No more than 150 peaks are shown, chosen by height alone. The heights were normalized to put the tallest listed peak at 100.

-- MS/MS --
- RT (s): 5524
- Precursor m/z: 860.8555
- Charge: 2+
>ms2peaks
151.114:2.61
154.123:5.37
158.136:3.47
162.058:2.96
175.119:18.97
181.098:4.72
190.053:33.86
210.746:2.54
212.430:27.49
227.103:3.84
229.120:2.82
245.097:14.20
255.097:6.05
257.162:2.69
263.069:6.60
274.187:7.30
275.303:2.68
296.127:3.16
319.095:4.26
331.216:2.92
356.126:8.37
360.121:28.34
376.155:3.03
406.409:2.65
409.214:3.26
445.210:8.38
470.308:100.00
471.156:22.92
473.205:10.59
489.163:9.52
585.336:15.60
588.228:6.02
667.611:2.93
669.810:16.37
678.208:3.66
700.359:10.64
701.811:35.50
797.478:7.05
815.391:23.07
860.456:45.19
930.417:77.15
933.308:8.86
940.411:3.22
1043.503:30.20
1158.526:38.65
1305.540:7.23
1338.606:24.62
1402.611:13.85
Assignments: 162.058 (a1); 175.119 (y1); 190.053 (b1); 227.103 (internal EP); 229.120 (internal DI); 245.097 (internal PM(+15.99)); 255.097 (b2-CH4SO); 257.162 (y2-NH3); 263.069 (internal M(+15.99)D); 274.187 (y2); 319.095 (b2); 360.121 (internal PM(+15.99)D); 376.155 (internal M(+15.99)DI); 470.308 (y4); 473.205 (internal PM(+15.99)DI); 489.163 (internal EPM(+15.99)D); 585.336 (y5); 669.810 (y12-CH4SO++); 678.208 (b5); 700.359 (y6); 701.811 (y12++); 815.391 (y7); 930.417 (y8); 1043.503 (y9); 1158.526 (y10); 1338.606 (y12-CH4SO); 1402.611 (y12)
Top hit: (+42.01)-M(+15.99)EPM(+15.99)DIDDDDPVVR
How sure: 99%
Chemical formula: C69H109N17O30S2
Calculated monoisotopic mass: 1719.6968 Da
Cleavages seen: 11 of 13
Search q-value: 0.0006
Protein's organism: Chlamydomonas reinhardtii
Neutral mass: 1719.696 Da

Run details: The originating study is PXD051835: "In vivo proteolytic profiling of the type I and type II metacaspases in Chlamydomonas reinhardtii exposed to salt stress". Taxon: Chlamydomonas reinhardtii. Digestion enzyme: trypsin. Spectra from Q Exactive HF.